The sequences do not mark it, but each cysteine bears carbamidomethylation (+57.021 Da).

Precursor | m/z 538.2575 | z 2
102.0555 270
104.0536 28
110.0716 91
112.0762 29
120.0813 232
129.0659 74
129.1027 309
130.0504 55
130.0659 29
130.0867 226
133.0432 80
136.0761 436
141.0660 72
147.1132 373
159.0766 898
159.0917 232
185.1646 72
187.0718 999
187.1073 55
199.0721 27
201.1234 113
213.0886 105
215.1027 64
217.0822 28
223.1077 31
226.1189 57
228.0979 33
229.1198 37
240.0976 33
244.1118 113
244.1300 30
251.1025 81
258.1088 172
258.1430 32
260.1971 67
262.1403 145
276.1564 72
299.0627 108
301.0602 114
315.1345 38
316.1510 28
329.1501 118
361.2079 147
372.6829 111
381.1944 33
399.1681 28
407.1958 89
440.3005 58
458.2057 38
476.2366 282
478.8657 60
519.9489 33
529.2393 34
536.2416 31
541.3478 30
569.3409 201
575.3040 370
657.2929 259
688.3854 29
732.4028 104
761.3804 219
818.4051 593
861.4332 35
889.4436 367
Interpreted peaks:
147.1132	y1
262.1403	y2
361.2079	y3
476.2366	y4
575.3040	y5
761.3804	y6
381.1944	y6++
818.4051	y7
889.4436	y8
187.0718	b2
258.1088	b3
315.1345	b4
129.1027	y1-H2O
130.0867	y1-NH3
244.1300	y2-H2O
372.6829	y6-NH3++
240.0976	b3-H2O
159.0766	a2
129.0659	int. AG
187.1073	int. VD-CO
215.1027	int. VD
458.2057	int. GWVD
159.0917	imm W
Rank 1: DAAGWVDVDK
Probability correct: 99%
Chemical formula: C47H70N12O17
Precursor error: +2.1 ppm
Share of listed intensity explained: 62%
Protein match: Sulfide:quinone oxidoreductase, mitochondrial (SQOR, Q9Y6N5)
Position in protein: 311-320
Protein's organism: Homo sapiens
Neutral mass: 1074.500 Da
Order taken from the database: D1-A2

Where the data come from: The sample material stems from Homo sapiens. The sample: material: colorectal tissue, microdissected cells (FFPE); clinical group: adenoma. These are HCD spectra.